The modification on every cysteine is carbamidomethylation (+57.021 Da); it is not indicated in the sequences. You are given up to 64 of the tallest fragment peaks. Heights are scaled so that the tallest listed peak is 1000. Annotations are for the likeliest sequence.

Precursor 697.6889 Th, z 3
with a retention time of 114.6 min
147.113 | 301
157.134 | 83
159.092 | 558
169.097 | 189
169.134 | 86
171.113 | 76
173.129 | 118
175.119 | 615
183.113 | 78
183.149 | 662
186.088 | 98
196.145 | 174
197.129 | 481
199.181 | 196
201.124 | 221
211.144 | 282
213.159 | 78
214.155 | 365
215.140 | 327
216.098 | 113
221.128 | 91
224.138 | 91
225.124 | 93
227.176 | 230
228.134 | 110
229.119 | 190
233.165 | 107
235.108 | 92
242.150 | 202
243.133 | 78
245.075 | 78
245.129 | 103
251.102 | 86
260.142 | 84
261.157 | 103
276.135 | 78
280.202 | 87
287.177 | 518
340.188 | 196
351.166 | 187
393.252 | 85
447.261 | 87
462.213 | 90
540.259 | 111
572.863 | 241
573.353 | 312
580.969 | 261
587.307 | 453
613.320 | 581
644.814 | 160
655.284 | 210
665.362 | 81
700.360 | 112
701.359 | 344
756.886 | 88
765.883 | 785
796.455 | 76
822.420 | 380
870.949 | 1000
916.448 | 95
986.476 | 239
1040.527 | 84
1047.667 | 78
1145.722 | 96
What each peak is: 175.119: y1 +R | 573.353: y4 +IRE | 287.177: y4(2+) | 587.307: y9(2+) | 644.814: y10(2+) +D | 701.359: y11(2+) +L | 765.883: y12(2+) +E | 822.420: y13(2+) +I | 870.949: y14(2+) +P | 613.320: y15(3+) +P | 351.166: b4 | 986.476: y7-17 | 169.097: internal-AP | 171.113: internal-AV | 183.149: internal-PI-28 | 201.124: internal-LD-28 | 211.144: internal-PI | 215.140: internal-IE-28 | 225.124: internal-IE-18 | 229.119: internal-LD | 243.133: internal-IE | 245.075: internal-ED | 340.188: internal-PIE | 159.092: imm(W)
Match: [Gln->pyro-Glu]-QAAPPIELDAVWEDIRER, probability 90%
PTMs: cyclisation to pyroglutamate on the N-terminus | Matched intensity: 61% | Bonds covered: 9 of 17 | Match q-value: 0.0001 | From protein: Pre-mRNA-processing factor 40 homolog A (PRPF40A, O75400) | Precursor neutral mass: 2090.045 Da | Stretches of unproven order: Q1-A3, A10-D14, I15-E17

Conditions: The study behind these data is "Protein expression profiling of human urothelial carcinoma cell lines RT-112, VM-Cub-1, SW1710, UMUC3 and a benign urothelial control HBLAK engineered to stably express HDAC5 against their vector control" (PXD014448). Species sampled: Homo sapiens. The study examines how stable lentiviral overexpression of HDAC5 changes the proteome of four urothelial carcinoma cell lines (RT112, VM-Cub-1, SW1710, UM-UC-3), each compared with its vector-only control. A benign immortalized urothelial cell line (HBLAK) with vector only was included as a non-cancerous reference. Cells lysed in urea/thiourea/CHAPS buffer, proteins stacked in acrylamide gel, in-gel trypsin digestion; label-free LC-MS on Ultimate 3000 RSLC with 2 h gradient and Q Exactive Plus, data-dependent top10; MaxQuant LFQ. Recorded for this sample: strain: RT-112; material: cultured cells; genotype: empty vector control; health: urothelial carcinoma; medium: DMEM GlutaMAX with 10% fetal calf serum. Digest: trypsin. Fragmentation by HCD.